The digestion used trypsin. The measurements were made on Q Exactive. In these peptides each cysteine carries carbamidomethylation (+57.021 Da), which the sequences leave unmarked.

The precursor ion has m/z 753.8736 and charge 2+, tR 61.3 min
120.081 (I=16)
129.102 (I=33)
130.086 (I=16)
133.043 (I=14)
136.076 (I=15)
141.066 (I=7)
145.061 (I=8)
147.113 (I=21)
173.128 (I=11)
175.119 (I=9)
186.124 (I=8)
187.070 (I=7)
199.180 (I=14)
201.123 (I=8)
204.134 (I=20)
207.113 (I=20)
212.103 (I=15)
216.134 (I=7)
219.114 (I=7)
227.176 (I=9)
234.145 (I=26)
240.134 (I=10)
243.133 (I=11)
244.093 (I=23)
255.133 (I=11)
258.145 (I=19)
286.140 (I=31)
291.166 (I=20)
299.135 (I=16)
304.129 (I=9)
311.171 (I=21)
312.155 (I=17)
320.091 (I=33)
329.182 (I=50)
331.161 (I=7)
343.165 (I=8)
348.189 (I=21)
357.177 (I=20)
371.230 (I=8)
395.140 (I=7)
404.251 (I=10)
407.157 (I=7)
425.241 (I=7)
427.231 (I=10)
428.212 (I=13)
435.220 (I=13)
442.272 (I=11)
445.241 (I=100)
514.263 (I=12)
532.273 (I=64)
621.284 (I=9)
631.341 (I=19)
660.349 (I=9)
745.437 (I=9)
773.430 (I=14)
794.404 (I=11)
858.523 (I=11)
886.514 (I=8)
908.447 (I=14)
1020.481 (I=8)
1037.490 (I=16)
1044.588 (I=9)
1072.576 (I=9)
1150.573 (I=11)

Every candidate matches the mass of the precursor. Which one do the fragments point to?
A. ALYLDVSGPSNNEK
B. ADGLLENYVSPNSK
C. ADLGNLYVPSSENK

Answer: B
Compare the matched b and y ions: 2 for A, 13 for B and 4 for C.

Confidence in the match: near certain
Peaks accounted for: y4 at 445.24, y5 at 532.27, a4 at 329.18, y1-H2O at 129.10, int(DGL) at 286.14, y2 at 234.15, b3 at 244.09, y3 at 348.19, y1 at 147.11, b4 at 357.18, y6 at 631.34, y1-NH3 at 130.09, y9 at 1037.49, int(SPN) at 299.14, int(PN) at 212.10, Y immonium at 136.08, int(LL-CO) at 199.18, y8 at 908.45, y4-NH3 at 428.21, y5-H2O at 514.26, int(LE) at 243.13, y7 at 794.40, y10 at 1150.57, y4-H2O at 427.23, int(LL) at 227.18, b2 at 187.07, y3-NH3 at 331.16, y2-H2O at 216.13, int(ENY) at 407.16